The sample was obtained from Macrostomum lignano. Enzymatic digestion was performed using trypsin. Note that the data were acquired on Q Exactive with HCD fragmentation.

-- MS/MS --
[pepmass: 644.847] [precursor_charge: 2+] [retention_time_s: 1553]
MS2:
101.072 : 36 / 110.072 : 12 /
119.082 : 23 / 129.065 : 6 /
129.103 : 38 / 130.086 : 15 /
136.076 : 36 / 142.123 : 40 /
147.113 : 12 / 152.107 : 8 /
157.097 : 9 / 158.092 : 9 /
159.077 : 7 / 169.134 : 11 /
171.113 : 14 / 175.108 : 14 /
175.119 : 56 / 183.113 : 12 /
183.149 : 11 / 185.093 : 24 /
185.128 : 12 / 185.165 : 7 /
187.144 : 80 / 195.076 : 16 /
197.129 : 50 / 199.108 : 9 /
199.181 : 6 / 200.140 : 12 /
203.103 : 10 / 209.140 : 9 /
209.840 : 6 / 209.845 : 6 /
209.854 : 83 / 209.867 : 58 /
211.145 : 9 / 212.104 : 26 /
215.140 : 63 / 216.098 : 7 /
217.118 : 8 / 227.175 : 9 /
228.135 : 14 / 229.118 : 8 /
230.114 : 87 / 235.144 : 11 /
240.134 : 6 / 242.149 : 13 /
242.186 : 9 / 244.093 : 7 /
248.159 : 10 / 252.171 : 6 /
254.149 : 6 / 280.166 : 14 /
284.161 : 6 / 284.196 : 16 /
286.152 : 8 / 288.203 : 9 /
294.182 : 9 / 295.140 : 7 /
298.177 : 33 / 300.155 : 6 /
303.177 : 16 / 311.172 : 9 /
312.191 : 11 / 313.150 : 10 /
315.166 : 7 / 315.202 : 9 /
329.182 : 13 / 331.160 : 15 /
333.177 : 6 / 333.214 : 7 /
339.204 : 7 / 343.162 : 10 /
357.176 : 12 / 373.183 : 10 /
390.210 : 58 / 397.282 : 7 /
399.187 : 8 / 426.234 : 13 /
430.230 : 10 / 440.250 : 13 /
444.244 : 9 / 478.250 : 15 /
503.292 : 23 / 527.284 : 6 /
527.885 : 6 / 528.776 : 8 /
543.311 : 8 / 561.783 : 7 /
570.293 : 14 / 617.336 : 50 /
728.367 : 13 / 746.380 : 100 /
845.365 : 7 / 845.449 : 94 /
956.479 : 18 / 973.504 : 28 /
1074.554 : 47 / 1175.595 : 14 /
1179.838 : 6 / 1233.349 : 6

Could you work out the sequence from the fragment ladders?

Precursor: m/z 644.847; charge: 2+; neutral mass: 1287.679 Da.

y ladder from the C-terminus, baseline water + proton = 19.018:
y1 175.119: +156.101 = R
y2 303.177: +128.058 = Q
y3 390.210: +87.033 = S
y4 503.292: +113.082 = L/I
y5 617.336: +114.044 = N
y6 746.380: +129.044 = E
y7 845.449: +99.069 = V
y8 973.504: +128.055 = Q
y9 1074.554: +101.050 = T
y10 1175.595: +101.041 = T
MH+ exceeds the last y ion by 113.09, corresponding to L/I

Series: b; read from: N-terminus; start: a proton (1.007):
b2 215.140: +214.133 = possibly L/I + T
b4 444.244: +229.104 = possibly Q + T
b5 543.311: +99.067 = V

This spectrum was matched to ITTQVENLSQR, which has a computed mass of 1287.678 Da. Note that the steps do not separate L from I.

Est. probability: 99%
Explained peaks:
ion	m/z
y1	175.119
y2	303.177
y3	390.210
y4	503.292
y5	617.336
y6	746.380
y7	845.449
y8	973.504
y9	1074.554
y10	1175.595
b2	215.140
b4	444.244
b5	543.311
y1-NH3	158.092
y2-NH3	286.152
y3-NH3	373.183
y6-H2O	728.367
y8-NH3	956.479
y8-H2O^2	478.250
y9-H2O^2	528.776
b2-H2O	197.129
b3-H2O	298.177
b4-H2O	426.234
a2	187.144
internal-TT-CO	175.108
internal-TT-H2O	185.093
internal-QV-CO	200.140
internal-TT	203.103
internal-TQ-H2O	212.104
internal-SQ	216.098
internal-QV	228.135
internal-VE	229.118
internal-TQ	230.114
internal-EN	244.093
internal-TQV-H2O	311.172
internal-TTQ-H2O	313.150
internal-NLS	315.166
internal-TQV	329.182
internal-TTQ	331.160
internal-VEN	343.162
internal-QVE	357.176
internal-TTQV	430.230
imm Q	101.072